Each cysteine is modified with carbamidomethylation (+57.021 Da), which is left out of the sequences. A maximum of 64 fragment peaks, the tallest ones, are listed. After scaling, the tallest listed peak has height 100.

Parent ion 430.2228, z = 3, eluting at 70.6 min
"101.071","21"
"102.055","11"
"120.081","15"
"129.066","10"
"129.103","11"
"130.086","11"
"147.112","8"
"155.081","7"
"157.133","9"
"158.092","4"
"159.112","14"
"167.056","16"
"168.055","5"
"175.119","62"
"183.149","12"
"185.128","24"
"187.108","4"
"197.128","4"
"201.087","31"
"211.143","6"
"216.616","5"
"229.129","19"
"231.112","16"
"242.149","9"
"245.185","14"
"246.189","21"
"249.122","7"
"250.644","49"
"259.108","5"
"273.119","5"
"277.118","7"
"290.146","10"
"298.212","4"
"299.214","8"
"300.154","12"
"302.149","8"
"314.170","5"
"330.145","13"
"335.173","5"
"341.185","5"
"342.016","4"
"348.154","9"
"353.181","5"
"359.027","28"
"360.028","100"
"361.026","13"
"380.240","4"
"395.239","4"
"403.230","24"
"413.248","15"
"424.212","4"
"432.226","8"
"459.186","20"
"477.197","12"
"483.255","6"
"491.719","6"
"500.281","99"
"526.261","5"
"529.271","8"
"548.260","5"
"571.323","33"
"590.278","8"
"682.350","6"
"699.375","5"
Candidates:
  EFAELQAPIDR: 99%
Modified residues: none
Chemical formula: C57H89N15O19
Mass error: +0.5 ppm
Matched intensity: 53%
Peak labels: {"y_4": 500.281, "y_1": 175.119, "y_4++": 250.644, "y_5": 571.323, "internal AE": 201.087, "y_3": 403.230, "imm(Q)": 101.071, "b_4-H2O": 459.186, "imm(F)": 120.081, "b_3-H2O": 330.145, "b_4": 477.197, "internal PI-CO": 183.149, "a_1": 102.055, "y_2": 290.146, "internal LQ": 242.149, "b_3": 348.154, "b_5": 590.278, "b_2": 277.118, "a_2": 249.122, "y_4-NH3": 483.255, "internal PI": 211.143, "y_6-NH3": 682.350, "internal AEL": 314.170, "b_2-H2O": 259.108, "y_2-NH3": 273.119, "y_6-H2O++": 341.185, "y_6": 699.375, "parent-H2O+++": 424.212, "y_1-NH3": 158.092}

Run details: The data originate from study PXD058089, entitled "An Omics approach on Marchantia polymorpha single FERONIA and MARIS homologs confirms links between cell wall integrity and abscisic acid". The analysed material came from Marchantia polymorpha. The protease used was trypsin. Instrument: Q Exactive Plus; fragmentation: HCD.